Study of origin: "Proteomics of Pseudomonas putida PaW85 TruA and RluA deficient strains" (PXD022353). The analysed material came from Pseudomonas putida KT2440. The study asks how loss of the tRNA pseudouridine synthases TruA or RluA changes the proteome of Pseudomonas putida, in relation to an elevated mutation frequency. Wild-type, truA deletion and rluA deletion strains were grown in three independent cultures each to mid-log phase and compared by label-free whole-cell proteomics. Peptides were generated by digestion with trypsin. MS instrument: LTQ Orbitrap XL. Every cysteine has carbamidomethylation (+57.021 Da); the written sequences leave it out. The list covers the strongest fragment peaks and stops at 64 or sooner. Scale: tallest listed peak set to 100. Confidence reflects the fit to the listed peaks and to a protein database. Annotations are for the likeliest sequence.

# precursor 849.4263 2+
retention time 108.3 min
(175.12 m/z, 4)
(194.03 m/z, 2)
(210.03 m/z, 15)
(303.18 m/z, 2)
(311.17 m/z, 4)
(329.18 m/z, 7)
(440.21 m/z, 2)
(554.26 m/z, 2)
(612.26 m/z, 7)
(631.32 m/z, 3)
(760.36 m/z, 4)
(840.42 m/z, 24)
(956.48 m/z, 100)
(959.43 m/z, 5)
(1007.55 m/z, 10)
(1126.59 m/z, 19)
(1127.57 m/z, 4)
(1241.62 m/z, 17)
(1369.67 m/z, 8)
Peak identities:
- y1+ +R, 175.12
- y2+ +Q, 303.18
- y5+ +QAE, 631.32
- y6+ +E, 760.36
- y8+ +PV, 956.48
- y10+ +GL, 1126.59
- y11+ +D, 1241.62
- y12+ +Q, 1369.67
- b3+ +QSL, 329.18
- b3-H2O+, 311.17
- b4-NH3+, 440.21
- b5-H2O+, 554.26
- b6-NH3+, 612.26
- parent-H2O++, 840.42
Proposed peptide: QSLQDGLPVEQAEQR, near certain, 99%
Chemical formula: C70H116N22O27
Calculated monoisotopic mass: 1696.8380 Da
Matched intensity: 85%
Bonds covered: 8 of 14
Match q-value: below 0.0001
Measured neutral mass: 1696.838 Da
Residues whose order the peaks leave open: Q1-L3, G6-L7, P8-V9, Q11-E13